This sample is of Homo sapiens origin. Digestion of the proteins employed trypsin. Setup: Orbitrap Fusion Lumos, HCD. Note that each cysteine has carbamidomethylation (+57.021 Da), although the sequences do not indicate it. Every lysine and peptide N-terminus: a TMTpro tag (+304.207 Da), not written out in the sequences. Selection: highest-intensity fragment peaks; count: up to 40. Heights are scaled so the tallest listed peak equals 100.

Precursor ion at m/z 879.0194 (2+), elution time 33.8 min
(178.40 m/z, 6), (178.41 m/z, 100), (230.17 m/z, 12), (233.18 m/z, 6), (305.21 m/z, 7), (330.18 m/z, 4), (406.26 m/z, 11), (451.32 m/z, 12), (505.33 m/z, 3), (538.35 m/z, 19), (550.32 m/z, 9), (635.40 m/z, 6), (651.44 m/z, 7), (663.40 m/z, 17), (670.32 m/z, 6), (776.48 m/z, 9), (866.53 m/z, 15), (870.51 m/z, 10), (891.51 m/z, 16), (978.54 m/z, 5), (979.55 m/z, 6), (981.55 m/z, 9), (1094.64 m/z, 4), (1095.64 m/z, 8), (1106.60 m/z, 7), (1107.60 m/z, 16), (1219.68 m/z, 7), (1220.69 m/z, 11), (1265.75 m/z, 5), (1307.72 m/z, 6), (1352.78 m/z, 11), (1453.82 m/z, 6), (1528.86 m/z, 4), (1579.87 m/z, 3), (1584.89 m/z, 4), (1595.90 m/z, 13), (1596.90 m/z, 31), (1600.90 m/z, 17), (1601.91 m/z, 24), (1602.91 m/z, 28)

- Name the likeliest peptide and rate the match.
  * TSGIIDSQISK (secure)

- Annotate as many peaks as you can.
  y2 (538.35) | b4 (663.40) | b6 (891.51) | y5 (866.53) | y1 (451.32) | b1 (406.26) | b5 (776.48) | y6 (981.55) | b3 (550.32) | y3 (651.44) | b8 (1106.60) | whole tag (305.21) | b9 (1219.68) | a4 (635.40) | b7 (978.54) | y7 (1094.64)